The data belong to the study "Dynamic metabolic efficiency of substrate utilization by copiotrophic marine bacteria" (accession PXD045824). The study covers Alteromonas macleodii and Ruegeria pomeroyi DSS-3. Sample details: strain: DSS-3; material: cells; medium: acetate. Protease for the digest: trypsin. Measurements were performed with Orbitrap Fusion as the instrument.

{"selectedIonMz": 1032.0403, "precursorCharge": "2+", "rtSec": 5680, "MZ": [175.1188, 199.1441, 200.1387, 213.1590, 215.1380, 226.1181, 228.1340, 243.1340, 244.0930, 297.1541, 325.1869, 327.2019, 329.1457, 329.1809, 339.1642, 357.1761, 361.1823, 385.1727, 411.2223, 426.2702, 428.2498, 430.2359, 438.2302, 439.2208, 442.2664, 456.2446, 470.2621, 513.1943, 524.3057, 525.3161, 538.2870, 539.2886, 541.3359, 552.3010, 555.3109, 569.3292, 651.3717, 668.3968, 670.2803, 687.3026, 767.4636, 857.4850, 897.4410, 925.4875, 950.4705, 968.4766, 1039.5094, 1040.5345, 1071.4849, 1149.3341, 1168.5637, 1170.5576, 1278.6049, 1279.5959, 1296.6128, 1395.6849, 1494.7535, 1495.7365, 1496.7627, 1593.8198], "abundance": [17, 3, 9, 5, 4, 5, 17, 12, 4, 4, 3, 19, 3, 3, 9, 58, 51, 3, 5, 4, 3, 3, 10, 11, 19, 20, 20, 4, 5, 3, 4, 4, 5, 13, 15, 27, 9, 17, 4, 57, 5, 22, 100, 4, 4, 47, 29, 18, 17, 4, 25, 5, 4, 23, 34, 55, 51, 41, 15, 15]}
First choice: IENLVVVQEAAPLPGGDGER
How sure: confident, 99%
Mods: none
Precursor mass error: -1.7 ppm
Explained intensity: 80%
Backbone bonds with an ion: 13 of 19
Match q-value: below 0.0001
Precursor neutral mass: 2062.066 Da
Annotated peaks:
ion	m/z
y1	175.1188
int. VV	199.1441
int. NL-CO	200.1387
int. LV	213.1590
a2	215.1380
int. NL	228.1340
b2	243.1340
int. EN	244.0930
int. LPGG	325.1869
int. NLV	327.2019
int. QEA	329.1457
a3	329.1809
b3-H2O	339.1642
b3	357.1761
y3	361.1823
int. NLVV	426.2702
a4	442.2664
int. ENLV	456.2446
b4	470.2621
int. PGGDGE	513.1943
a5	541.3359
b5-NH3	552.3010
b5	569.3292
b6-NH3	651.3717
b6	668.3968
y7-NH3	670.2803
y7	687.3026
b7	767.4636
y9	897.4410
y10-H2O	950.4705
y10	968.4766
y11	1039.5094
y12	1168.5637
y13-H2O	1278.6049
y13-NH3	1279.5959
y13	1296.6128
y14	1395.6849
y15	1494.7535
y16	1593.8198